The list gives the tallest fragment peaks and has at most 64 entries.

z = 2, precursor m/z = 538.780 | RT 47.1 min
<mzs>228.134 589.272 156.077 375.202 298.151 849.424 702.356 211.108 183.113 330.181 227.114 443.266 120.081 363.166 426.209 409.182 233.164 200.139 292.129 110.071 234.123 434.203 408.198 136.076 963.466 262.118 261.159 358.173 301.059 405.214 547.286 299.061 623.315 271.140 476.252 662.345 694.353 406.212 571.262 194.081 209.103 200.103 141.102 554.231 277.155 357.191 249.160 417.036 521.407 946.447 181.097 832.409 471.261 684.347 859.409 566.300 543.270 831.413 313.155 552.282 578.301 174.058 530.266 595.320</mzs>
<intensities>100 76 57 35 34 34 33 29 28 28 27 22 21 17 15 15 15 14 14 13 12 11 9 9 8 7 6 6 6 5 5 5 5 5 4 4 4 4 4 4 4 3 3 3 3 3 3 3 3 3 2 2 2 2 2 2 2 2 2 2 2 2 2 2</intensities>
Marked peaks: 156.077: y1 | 227.114: y2 | 298.151: y3 | 426.209: y4 | 589.272: y5 | 702.356: y6 | 849.424: y7 | 963.466: y8 | 228.134: b2 | 375.202: b3 | 209.103: y2-H2O | 408.198: y4-H2O | 409.182: y4-NH3 | 946.447: y8-NH3 | 211.108: b2-NH3 | 357.191: b3-H2O | 358.173: b3-NH3 | 471.261: b4-NH3 | 200.139: a2 | 530.266: parent-NH3^2 | 200.103: int. QA | 233.164: int. FL-CO | 234.123: int. NF-CO | 249.160: int. LY-CO | 261.159: int. FL | 262.118: int. NF | 271.140: int. QAA | 277.155: int. LY | 292.129: int. YQ | 363.166: int. YQA | 405.214: int. LYQ | 434.203: int. YQAA | 476.252: int. LYQA | 552.282: int. FLYQ | 110.071: Imm-H | 120.081: Imm-F | 136.076: Imm-Y
Match: LNFLYQAAH
Conf.: high, 99%
Close rivals: none
Modifications: none | Elemental formula: C51H73N13O13 | Monoisotopic mass: 1075.5451 Da | Matched intensity: 81% | From protein: Ribonuclease P protein subunit p21 (RPP21, Q9H633) | Location: 14-22 | Measured neutral mass: 1075.545 Da | Order not fixed by the main ion series: none

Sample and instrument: Sample origin: Homo sapiens. MS/MS fragmentation: HCD.